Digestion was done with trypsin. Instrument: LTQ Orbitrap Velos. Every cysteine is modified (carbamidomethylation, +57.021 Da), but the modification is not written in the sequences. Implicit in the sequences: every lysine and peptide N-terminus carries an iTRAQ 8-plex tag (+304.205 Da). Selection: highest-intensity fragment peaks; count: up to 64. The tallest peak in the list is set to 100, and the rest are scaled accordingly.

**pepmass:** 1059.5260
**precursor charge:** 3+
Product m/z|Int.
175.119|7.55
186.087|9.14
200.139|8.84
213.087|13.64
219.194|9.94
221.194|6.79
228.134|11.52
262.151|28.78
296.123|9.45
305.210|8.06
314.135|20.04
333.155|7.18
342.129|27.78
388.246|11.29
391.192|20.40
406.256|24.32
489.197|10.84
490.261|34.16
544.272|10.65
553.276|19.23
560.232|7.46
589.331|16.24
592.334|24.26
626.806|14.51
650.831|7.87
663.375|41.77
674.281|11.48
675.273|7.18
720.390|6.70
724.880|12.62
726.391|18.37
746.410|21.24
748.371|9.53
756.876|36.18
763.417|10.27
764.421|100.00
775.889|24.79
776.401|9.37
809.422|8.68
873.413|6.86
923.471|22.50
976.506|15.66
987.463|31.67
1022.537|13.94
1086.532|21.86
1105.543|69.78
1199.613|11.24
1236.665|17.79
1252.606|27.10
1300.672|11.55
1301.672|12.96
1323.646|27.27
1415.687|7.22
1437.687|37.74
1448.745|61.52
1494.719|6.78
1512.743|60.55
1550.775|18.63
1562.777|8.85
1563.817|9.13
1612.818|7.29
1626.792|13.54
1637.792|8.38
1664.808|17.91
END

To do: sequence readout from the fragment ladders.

The neutral mass calculated from the precursor m/z 1059.5260 and charge 3+ is 3175.556 Da.

In the y series, reading runs from the C-terminus and begins at water plus a proton (19.018):
y1 175.119: +156.101 = R
y2 262.151: +87.032 = S
y3 391.192: +129.041 = E
y4 490.261: +99.069 = V
y5 589.331: +99.070 = V
y6 726.391: +137.060 = H
y7 873.413: +147.022 = M(+15.99)
y8 987.463: +114.050 = N
y9 1086.532: +99.069 = V
y10 1199.613: +113.081 = L/I
y11 1300.672: +101.059 = T
y12 1415.687: +115.015 = D
y13 1512.743: +97.056 = P
y14 1626.792: +114.049 = N
Delta (MH+ - last y): 1549.77 = residues not identified by this step

b series, reading in from the N-terminus, initial value a proton (1.007):
b1 406.256: +405.249 = T with the terminal +304.21
b2 592.334: +186.078 = W
b3 663.375: +71.041 = A
b4 764.421: +101.046 = T
b6 976.506: +212.085 = possibly D + P (order not shown)
b7 1105.543: +129.037 = E
b8 1252.606: +147.063 = F
b9 1323.646: +71.040 = A
b10 1437.687: +114.041 = N
b11 1550.775: +113.088 = L/I
b12 1664.808: +114.033 = N

Together the steps give TWAT[gap 212.085]EFANLNPDTLVNM[Oxidation]HVVESR, with each open stretch written as its mass. Each L may be isoleucine.

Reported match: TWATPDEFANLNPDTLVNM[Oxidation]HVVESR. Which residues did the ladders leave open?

PD weighs 212.080, for the gap of 212.085.
The whole peptide comes to 3175.555 Da, against 3175.556 measured.

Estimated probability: 99%
Fragment matches:
175.119,y1
186.087,internal-AN
200.139,internal-NL-CO
213.087,internal-PD
228.134,internal-NL
262.151,y2
296.123,internal-TPD-H2O
305.210,whole tag
314.135,internal-TPD
333.155,internal-FAN
342.129,internal-PDE
391.192,y3
406.256,b1
489.197,internal-PDEF
490.261,y4
560.232,internal-PDEFA
589.331,y5
592.334,b2
650.831,y11^2
663.375,b3
724.880,y13-CH4SO^2
726.391,y6
746.410,b4-H2O
748.371,y13-NH3^2
756.876,y13^2
764.421,b4
809.422,y7-CH4SO
873.413,y7
923.471,y8-CH4SO
976.506,b6
987.463,y8
1022.537,y9-CH4SO
1086.532,y9
1105.543,b7
1199.613,y10
1236.665,y11-CH4SO
1252.606,b8
1300.672,y11
1301.672,y11 13C
1323.646,b9
1415.687,y12
1437.687,b10
1448.745,y13-CH4SO
1494.719,y13-H2O
1512.743,y13
1550.775,b11
1562.777,y14-CH4SO
1626.792,y14
1664.808,b12